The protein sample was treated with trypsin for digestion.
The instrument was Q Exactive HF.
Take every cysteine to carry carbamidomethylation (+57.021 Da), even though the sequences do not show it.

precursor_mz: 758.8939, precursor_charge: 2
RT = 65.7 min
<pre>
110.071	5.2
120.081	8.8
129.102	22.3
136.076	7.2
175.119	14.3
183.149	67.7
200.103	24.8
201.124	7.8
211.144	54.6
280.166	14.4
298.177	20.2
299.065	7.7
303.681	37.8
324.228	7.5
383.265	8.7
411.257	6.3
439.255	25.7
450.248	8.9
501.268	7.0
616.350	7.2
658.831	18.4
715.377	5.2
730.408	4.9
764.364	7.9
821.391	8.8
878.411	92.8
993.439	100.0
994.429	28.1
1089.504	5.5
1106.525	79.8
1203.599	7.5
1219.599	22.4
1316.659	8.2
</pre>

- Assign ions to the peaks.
  imm F = 120.081; y1 = 175.119; int PL-28 = 183.149; b2 = 201.124; int PL = 211.144; b3-18 = 280.166; b3 = 298.177; int PLL = 324.228; a4 = 383.265; b4 = 411.257; int PLLN(+0.98) = 439.255; y4 = 450.248; y13^2 = 658.831; y7 = 764.364; y8 = 821.391; y9 = 878.411; y10 = 993.439; y11-17 = 1089.504; y11 = 1106.525; y12 = 1219.599; y13 = 1316.659

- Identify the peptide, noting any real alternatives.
  ISPLLN(+0.98)GGGQEAGFR (prob. 0.99)

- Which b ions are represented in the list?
  b2, b3 and b4.

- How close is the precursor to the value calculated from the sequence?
  The m/z calculates to 758.8914, so the error is +3.4 ppm.

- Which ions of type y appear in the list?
  y1, y4, y7, y8, y9, y10, y11, y12 and y13.

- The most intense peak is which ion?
  m/z 993.439 is y10: the last 10 residues (NGGGQEAGFR), charge 1+.